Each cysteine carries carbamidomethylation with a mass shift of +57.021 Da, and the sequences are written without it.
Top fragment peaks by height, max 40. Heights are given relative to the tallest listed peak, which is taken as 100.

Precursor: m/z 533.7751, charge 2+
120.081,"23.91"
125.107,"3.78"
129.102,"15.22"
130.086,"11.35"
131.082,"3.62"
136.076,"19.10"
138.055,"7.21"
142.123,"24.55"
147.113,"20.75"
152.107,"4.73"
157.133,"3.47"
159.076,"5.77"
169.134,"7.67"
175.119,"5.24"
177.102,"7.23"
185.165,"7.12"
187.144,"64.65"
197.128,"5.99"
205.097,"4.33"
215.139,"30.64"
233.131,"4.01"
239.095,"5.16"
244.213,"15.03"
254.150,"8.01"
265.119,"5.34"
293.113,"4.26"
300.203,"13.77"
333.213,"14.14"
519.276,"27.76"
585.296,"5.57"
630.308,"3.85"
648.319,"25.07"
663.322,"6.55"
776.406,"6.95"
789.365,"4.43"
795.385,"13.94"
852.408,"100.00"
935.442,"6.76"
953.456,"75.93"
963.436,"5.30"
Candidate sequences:
  ITGFEGESVK (prob. 99%)
PTMs: none | Share of listed intensity explained: 75% | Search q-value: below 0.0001 | From protein: WD domain containing protein (EHI_103410, A0A8U0WQ03) | Position in protein: 412-421 | Protein's organism: Entamoeba histolytica | Measured neutral mass: 1065.536 Da | Order not shown by the fragments: G6-E7, S8-V9
Fragment assignments: 852.408 y8, 953.456 y9, 187.144 a2, 215.139 b2, 519.276 y5, 648.319 y6, 120.081 immonium F, 147.113 y1, 129.102 y1-H2O, 333.213 y3, 795.385 y7, 130.086 y1-NH3, 254.150 b3-H2O, 177.102 GF-CO internal, 935.442 y9-H2O, 197.128 b2-H2O, 159.076 TG internal, 205.097 GF internal, 630.308 y6-H2O, 131.082 TG-CO internal

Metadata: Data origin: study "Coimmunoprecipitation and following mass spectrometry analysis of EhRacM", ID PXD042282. Taxonomy: Entamoeba histolytica HM-1:IMSS. Recorded for this sample: strain: HM-1:IMSS; material: trophozoites; genotype: HA-EhRacM overexpression; treatment: DSP crosslinking; medium: BIS medium; extract: anti-HA co-immunoprecipitation eluate. Proteolysis: trypsin. The instrument in this experiment was Orbitrap Fusion Lumos.